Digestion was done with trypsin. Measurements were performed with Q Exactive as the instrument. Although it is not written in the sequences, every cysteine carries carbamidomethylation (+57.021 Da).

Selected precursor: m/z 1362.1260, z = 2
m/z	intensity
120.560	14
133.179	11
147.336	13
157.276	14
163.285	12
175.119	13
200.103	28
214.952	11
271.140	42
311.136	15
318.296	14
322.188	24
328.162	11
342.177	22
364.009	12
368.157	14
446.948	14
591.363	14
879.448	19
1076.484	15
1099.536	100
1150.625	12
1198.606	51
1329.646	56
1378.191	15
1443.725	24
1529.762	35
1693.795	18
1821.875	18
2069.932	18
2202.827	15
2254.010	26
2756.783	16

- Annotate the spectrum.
  175.119 (y(1)) | 322.188 (y(2)) | 591.363 (y(5)) | 879.448 (y(7)) | 1099.536 (y(9)) | 1198.606 (y(10)) | 1329.646 (y(11)) | 1529.762 (y(13)) | 1821.875 (y(15)) | 2254.010 (y(19)) | 271.140 (b(3)) | 342.177 (b(4)) | 200.103 (internal-AQ) | 328.162 (internal-QAQ)

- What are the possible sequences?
  AAQAQGQSCEYSLMVGYQCGLVFR
Conf.: confident

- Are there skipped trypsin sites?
  There are none.